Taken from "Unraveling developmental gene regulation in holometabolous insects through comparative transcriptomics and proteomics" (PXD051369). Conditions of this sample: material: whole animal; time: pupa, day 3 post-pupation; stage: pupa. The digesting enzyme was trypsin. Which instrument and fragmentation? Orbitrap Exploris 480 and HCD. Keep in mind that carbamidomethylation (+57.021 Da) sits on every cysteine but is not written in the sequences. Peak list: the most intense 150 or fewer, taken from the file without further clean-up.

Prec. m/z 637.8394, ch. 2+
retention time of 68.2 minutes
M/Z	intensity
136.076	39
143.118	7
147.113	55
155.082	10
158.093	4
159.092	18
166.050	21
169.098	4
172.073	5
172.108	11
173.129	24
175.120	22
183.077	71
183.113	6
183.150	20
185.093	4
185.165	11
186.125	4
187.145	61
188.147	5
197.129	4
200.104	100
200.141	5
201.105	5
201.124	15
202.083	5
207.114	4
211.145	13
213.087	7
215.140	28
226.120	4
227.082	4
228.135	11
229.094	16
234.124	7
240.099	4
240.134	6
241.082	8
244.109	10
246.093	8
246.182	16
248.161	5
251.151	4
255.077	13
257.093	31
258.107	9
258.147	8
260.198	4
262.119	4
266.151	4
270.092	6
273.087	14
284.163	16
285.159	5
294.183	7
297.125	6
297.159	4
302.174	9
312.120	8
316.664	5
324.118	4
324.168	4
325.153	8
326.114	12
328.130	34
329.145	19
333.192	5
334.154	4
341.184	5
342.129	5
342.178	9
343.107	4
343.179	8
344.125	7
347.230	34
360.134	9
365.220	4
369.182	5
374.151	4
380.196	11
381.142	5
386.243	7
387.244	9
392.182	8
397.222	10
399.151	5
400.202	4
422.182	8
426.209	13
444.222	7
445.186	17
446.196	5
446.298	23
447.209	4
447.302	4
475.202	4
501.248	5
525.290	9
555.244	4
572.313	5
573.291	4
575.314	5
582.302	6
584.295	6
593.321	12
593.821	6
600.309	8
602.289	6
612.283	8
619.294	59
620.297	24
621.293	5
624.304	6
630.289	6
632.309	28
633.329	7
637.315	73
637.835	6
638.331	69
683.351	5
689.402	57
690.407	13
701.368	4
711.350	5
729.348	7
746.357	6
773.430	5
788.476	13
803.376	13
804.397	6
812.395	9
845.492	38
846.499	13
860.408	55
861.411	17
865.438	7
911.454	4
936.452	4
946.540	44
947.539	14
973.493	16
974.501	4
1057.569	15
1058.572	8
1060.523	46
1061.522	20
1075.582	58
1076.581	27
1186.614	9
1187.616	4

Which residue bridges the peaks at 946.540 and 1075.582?
A residue mass of 129.043, that of glutamate (E), matches the observed gap of 129.042.

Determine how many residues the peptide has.
Its length is 12 residues.

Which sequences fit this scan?
AQETGVGWVTVK (very strong, 99%)

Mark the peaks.
147.113 -> y1+, 159.092 -> Imm-W, 172.108 -> a2+, 183.077 -> b2-NH3+, 200.104 -> b2+, 201.105 -> b2+ isotope, 240.134 -> int(TGV-H2O), 246.182 -> y2+, 258.147 -> int(TGV), 312.120 -> b3-NH3+, 329.145 -> b3+, 343.179 -> int(VGW), 347.230 -> y3+, 400.202 -> int(GVGW), 446.298 -> y4+, 447.302 -> y4+ isotope, 593.321 -> y11-H2O++, 593.821 -> y11-H2O++ isotope, 689.402 -> y6+, 690.407 -> y6+ isotope, 788.476 -> y7+, 845.492 -> y8+, 846.499 -> y8+ isotope, 946.540 -> y9+, 947.539 -> y9+ isotope, 1057.569 -> y10-H2O+, 1058.572 -> y10-H2O+ isotope, 1075.582 -> y10+, 1076.581 -> y10+ isotope, 1186.614 -> y11-NH3+, 1187.616 -> y11-NH3+ isotope

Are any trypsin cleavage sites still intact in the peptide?
No missed sites.

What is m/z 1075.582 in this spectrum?
m/z 1075.582 = y10+; the last 10 residues (ETGVGWVTVK), charge 1+.

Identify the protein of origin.
Malate dehydrogenase (A0A8R2AN23), residues 102 to 113 (other genes whose proteins hold it: 1).

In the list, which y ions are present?
y1, y2, y3, y4, y6, y7, y8, y9 and y10.